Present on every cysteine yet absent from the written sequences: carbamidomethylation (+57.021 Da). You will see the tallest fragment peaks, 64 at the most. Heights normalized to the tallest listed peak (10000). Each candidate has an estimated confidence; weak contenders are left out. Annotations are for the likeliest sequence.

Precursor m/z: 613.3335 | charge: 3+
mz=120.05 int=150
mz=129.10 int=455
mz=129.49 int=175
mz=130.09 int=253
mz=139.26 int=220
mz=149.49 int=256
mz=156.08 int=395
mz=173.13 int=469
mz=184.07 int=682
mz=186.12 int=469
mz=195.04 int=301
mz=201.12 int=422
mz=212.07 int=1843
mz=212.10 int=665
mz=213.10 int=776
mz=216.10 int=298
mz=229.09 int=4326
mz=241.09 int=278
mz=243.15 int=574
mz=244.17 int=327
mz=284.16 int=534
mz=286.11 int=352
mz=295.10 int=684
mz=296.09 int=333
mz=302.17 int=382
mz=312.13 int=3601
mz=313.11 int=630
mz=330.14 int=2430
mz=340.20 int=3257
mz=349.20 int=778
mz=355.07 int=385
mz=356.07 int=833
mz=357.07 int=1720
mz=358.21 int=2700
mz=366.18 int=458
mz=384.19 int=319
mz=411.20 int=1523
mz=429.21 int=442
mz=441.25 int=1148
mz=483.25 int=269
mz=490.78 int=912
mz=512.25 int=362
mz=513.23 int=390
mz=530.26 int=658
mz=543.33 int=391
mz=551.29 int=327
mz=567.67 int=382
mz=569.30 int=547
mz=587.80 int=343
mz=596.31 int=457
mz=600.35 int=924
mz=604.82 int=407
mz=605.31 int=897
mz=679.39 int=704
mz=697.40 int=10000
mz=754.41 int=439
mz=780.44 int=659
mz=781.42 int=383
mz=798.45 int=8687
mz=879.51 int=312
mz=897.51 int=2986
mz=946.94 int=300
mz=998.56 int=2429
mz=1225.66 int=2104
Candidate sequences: not identified
Precursor neutral mass: 1836.979 Da

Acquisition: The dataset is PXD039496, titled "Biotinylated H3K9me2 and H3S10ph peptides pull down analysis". Sample species: Mus musculus. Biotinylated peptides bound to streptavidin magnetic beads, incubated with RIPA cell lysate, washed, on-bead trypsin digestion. Recorded for this sample: strain: EGFP-SSC cell line; material: spermatogonial stem cell lysate; treatment: H3S10ph peptide bait; time: 48 h differentiation co-culture; extract: biotin-streptavidin peptide pull-down, on-bead digest. The protein sample was treated with trypsin for digestion. Data acquired on Orbitrap Fusion Lumos. The peak lists were processed by MaxQuant, which moves fragments of known charge to their 1+ m/z.